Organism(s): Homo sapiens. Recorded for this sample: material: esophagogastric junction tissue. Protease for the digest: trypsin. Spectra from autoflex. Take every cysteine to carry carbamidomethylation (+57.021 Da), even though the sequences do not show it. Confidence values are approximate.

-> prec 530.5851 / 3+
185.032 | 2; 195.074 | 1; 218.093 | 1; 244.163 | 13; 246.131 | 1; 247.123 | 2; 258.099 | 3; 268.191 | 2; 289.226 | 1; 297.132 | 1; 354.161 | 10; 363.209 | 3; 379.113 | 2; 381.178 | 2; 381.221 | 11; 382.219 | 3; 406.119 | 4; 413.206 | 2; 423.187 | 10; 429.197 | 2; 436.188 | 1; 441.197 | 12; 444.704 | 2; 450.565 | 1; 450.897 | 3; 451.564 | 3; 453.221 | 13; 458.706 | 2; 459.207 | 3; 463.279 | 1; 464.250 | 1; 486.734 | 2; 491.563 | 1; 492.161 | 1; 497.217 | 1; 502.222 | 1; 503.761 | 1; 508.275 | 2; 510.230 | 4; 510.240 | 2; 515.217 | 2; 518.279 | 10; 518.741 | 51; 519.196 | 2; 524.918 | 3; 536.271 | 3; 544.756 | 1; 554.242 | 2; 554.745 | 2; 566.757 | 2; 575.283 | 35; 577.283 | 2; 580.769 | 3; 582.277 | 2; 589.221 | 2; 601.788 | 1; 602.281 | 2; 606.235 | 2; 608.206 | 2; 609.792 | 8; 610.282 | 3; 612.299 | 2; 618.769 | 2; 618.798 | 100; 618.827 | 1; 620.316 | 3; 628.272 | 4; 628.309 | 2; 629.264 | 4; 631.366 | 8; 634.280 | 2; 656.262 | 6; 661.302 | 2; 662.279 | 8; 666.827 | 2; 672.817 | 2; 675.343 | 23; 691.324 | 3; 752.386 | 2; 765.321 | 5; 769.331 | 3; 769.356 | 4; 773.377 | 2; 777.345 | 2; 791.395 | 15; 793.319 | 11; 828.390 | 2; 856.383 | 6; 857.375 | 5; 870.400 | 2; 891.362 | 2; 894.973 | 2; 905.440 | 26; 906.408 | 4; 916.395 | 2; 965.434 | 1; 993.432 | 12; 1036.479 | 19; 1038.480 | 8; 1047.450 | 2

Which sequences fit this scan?
  (pyro)-QEISIMNCLHHPK (secure)

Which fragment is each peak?
y10++ 618.798 | y8++ 518.741 | y9++ 575.283 | y7+ 905.440 | y11++ 675.343 | y8+ 1036.479 | y6+ 791.395 | y2+ 244.163 | y7++ 453.221 | b4+ 441.197 | y3+ 381.221 | b3+ 354.161 | y4+ 518.279 | b4-H2O+ 423.187 | y10-H2O++ 609.792 | y5+ 631.366 | MNC internal 406.119 | y8-NH3++ 510.230 | precursor-NH3+++ 524.918 | y10-NH3++ 610.282 | y3-H2O+ 363.209 | b5-H2O+ 536.271 | y11-NH3++ 666.827 | y7-NH3++ 444.704 | y11+++ 450.565